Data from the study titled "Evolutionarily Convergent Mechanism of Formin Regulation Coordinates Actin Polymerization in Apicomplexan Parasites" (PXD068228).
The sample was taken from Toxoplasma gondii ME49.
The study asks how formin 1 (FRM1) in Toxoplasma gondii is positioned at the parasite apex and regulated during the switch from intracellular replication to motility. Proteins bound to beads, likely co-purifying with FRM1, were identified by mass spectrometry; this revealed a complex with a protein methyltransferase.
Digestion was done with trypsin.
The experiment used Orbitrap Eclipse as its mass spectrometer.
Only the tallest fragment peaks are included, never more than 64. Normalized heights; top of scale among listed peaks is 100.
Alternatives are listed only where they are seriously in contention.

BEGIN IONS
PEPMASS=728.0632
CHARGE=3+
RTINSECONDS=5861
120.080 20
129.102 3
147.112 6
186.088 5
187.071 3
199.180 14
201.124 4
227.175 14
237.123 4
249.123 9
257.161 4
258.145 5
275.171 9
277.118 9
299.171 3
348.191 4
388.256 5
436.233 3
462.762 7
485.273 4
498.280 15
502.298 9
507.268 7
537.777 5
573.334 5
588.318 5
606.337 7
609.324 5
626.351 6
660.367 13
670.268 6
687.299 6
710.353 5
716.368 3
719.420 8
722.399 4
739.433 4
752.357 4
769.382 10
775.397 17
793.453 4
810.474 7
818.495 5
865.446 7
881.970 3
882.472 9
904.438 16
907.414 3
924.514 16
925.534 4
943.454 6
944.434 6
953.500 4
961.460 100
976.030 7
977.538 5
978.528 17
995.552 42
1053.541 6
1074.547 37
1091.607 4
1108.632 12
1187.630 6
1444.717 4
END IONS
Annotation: 961.460 y9, 995.552 b10, 1074.547 y10, 775.397 y7, 978.528 b10-NH3, 904.438 y8, 924.514 b9, 227.175 b2, 199.180 a2, 660.367 y6, 1108.632 b11, 275.171 y2, 502.298 y4, 810.474 b8, 1187.630 y11, 943.454 y9-H2O, 147.112 y1, 944.434 y9-NH3, 626.351 b6, 388.256 y3, 537.777 y10^2+, 186.088 internal AN, 258.145 y2-NH3, 573.334 y5, 609.324 b6-NH3, 977.538 b10-H2O, 1091.607 b11-NH3, 739.433 b7, 485.273 y4-NH3, 793.453 b8-NH3, 257.161 y2-H2O, 129.102 y1-H2O, 299.171 internal LAN, 187.071 internal GE
Proposed peptide: LLIDNGLANALIGEDSANIQK, probability 0.99
Modified residues: none
Monoisotopic mass: 2181.1641 Da
Precursor error: +1.7 ppm
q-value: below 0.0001
From protein: K Homology domain-containing protein (TGME49_241170, S8FAG1)
Position in protein: 918-938
Organism: Toxoplasma gondii
Observed mass: 2181.168 Da
Residues whose order the peaks leave open: I3-G6
Looks chimeric with: DGSLNYIDENDEVLVAGFGR [z=3] - 436.233 y4, 507.268 y5, 606.337 y6, 719.420 y7